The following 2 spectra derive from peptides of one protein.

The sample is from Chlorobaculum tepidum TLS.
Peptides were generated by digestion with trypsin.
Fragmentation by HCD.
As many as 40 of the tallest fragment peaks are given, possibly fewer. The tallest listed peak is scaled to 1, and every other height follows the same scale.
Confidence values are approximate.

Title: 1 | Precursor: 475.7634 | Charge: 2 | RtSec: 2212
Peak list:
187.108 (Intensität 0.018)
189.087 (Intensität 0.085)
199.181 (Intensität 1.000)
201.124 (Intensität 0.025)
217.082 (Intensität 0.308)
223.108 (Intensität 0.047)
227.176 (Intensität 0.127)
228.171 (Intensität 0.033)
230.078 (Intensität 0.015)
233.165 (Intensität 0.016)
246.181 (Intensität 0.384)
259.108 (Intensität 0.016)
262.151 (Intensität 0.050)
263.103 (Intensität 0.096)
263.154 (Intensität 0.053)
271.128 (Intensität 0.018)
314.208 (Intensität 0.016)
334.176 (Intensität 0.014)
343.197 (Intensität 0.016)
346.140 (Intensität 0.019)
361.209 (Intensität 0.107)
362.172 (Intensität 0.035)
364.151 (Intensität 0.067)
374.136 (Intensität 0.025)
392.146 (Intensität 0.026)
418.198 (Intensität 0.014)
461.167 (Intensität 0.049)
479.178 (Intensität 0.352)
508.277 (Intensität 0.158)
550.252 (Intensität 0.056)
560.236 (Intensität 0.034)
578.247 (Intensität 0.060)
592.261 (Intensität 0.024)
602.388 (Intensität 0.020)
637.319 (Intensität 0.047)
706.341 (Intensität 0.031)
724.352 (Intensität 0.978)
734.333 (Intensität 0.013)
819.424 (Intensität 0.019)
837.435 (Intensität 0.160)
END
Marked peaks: 246.18 [y2 +VK] | 361.21 [y3 +D] | 508.28 [y4 +F] | 637.32 [y5 +E] | 724.35 [y6 +S] | 837.44 [y7 +I] | 227.18 [b2 +LI] | 314.21 [b3 +S] | 228.17 [y2-H2O] | 343.20 [y3-H2O] | 706.34 [y6-H2O] | 819.42 [y7-H2O] | 199.18 [a2] | 189.09 [int(SE-CO)] | 201.12 [int(IS)] | 217.08 [int(SE)] | 263.10 [int(FD)] | 346.14 [int(SEF-H2O)] | 362.17 [int(FDV)] | 364.15 [int(SEF)] | 374.14 [int(EFD-H2O)] | 392.15 [int(EFD)] | 479.18 [int(SEFD)]
Leading candidate: LISEFDVK (almost certain)

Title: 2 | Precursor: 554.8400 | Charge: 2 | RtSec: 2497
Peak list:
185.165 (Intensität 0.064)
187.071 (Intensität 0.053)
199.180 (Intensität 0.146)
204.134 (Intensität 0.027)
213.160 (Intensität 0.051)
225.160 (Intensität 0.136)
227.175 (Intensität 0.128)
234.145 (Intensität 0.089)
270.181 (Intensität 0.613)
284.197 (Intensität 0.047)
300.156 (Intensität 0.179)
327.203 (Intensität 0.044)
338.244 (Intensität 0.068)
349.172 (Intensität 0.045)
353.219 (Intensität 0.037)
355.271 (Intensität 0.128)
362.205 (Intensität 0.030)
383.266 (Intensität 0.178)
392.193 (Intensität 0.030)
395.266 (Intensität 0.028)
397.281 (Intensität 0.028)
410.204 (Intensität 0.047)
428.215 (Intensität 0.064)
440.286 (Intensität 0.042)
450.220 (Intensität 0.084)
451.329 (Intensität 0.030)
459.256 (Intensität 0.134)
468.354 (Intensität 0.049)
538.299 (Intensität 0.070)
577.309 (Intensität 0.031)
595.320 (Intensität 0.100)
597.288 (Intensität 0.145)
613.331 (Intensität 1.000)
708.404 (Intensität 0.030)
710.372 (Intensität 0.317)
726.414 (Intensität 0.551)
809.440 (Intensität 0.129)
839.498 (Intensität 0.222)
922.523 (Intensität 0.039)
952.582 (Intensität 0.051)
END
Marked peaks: 204.13 [y2 +GK] | 362.21 [y4 +GT] | 459.26 [y5 +P] | 613.33 [y7 +GP] | 726.41 [y8 +L] | 839.50 [y9 +L] | 952.58 [y10 +L] | 270.18 [b3 +GVL] | 383.27 [b4 +L] | 538.30 [y6-H2O] | 595.32 [y7-H2O] | 708.40 [y8-H2O] | 355.27 [a4] | 185.17 [int(VL-CO)] | 199.18 [int(LL-CO)] | 213.16 [int(VL)] | 227.18 [int(LL)] | 284.20 [int(LLG)] | 397.28 [int(LLLG)] | 410.20 [int(PPGTG)]
Leading candidate: GVLLLGPPGTGK (almost certain)

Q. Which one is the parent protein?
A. ATP-dependent zinc metalloprotease FtsH (ftsH-2, Q8KFM5).

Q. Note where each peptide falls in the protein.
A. LISEFDVK (198-205), GVLLLGPPGTGK (244-255).

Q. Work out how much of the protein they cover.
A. 20 of 659 residues; coverage 3%.